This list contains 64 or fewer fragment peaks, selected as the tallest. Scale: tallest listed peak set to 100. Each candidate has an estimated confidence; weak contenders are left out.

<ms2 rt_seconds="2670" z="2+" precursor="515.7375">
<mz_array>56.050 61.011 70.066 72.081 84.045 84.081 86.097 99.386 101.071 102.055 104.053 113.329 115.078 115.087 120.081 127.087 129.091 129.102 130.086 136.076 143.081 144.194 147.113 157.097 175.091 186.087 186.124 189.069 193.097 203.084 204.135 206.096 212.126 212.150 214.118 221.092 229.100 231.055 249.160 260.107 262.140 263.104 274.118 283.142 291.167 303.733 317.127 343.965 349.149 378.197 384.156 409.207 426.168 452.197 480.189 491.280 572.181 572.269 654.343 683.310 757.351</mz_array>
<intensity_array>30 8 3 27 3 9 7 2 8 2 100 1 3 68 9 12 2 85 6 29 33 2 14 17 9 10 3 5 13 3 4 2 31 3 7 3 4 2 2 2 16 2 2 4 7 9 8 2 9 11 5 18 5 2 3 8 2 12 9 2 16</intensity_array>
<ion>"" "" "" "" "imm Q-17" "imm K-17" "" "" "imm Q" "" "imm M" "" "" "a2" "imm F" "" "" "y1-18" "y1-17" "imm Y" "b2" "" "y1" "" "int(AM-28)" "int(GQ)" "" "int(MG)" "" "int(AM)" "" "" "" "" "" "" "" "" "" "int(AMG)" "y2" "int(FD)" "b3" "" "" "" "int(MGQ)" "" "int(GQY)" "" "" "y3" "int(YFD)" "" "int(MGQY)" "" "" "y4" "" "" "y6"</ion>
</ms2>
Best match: AAMGQYFDK
Chance of being right: 99%
Precursor mass error: +1.4 ppm | Intensity explained: 66% | Bonds covered: 6 of 8 | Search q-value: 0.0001 | Precursor neutral mass: 1029.460 Da | Stretches of unproven order: G4-Q5
Likely interfering peptide: GVGYYLSSGK, 2+, precursor 515.76. Ions: b2 157.097 | y2 204.135 | b3 214.118 | y3 291.167 | y4 378.197 | y5 491.280 | y6 654.343

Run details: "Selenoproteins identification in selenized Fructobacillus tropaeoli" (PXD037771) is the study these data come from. The sample comes from Fructobacillus tropaeoli. Sample conditions: strain: CRL 2034; material: cell-free extract; medium: MRSf; time: 24 h growth; extract: size-exclusion chromatography selenium peak fraction, trypsin digest. The enzyme used for digestion was trypsin. Acquired on Q Exactive HF with HCD.